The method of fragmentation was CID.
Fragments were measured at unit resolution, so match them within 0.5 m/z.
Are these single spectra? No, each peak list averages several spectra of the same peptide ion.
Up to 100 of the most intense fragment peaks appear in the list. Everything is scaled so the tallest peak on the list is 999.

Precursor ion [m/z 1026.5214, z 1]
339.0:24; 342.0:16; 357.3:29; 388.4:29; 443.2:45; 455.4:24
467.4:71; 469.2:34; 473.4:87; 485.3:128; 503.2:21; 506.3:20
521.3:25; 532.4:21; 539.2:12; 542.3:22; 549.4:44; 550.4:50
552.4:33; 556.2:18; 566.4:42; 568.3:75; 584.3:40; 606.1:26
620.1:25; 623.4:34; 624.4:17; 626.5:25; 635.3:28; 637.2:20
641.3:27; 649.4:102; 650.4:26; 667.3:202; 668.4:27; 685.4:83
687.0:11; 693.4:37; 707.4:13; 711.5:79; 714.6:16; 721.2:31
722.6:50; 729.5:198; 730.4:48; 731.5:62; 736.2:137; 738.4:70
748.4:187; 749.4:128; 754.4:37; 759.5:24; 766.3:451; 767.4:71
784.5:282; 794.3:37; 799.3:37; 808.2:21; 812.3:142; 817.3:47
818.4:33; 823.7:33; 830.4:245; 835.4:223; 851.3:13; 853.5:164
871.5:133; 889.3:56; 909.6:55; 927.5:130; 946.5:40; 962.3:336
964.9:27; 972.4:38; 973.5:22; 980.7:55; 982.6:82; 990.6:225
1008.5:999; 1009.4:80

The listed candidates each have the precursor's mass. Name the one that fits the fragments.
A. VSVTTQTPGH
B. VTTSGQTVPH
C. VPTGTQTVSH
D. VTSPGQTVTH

Option: C; peptide: VPTGTQTVSH.

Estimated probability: 0.99
Ions assigned:
mz,ion
1008.5,p-H2O
766.3,b8-H2O
784.5,b8
830.4,y8
667.3,b7-H2O
729.5,y7
853.5,b9-H2O
871.5,b9
927.5,y9
685.4,b7
767.4,b8-H2O iso1
730.4,y7 iso1
668.4,b7-H2O iso1